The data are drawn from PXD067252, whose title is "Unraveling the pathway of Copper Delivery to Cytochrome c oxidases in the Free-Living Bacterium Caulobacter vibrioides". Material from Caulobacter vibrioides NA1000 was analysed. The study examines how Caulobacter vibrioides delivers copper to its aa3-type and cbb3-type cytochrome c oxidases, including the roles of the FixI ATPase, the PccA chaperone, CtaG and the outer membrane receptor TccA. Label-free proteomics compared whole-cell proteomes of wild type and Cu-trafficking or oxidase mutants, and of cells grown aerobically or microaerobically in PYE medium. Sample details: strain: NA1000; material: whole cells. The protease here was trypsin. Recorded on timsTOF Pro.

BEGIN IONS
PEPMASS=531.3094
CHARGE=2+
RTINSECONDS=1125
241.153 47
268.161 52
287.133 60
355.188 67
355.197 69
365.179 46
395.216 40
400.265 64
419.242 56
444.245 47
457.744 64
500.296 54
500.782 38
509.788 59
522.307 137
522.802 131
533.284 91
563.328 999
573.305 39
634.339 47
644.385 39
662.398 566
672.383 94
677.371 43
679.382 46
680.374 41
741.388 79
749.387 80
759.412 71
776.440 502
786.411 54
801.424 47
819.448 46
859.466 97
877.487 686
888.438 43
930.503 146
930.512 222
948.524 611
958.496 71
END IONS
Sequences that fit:
  LATNVYRPK: secure, 99%
Modified residues: none
Elemental formula: C48H80N14O13
Calculated monoisotopic mass: 1060.6029 Da
Precursor error: +1.2 ppm
Bonds covered: 6 of 8
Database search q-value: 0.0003
Taxon: Caulobacter vibrioides
Ion assignments: 400.265 [y3+], 563.328 [y4+], 662.398 [y5+], 776.440 [y6+], 877.487 [y7+], 948.524 [y8+], 759.412 [y6-NH3+], 930.512 [y8-H2O+], 801.424 [b7-NH3+], 522.307 [prec-H2O++], 287.133 [internal-ATN], 419.242 [internal-VYR], 533.284 [internal-NVYR]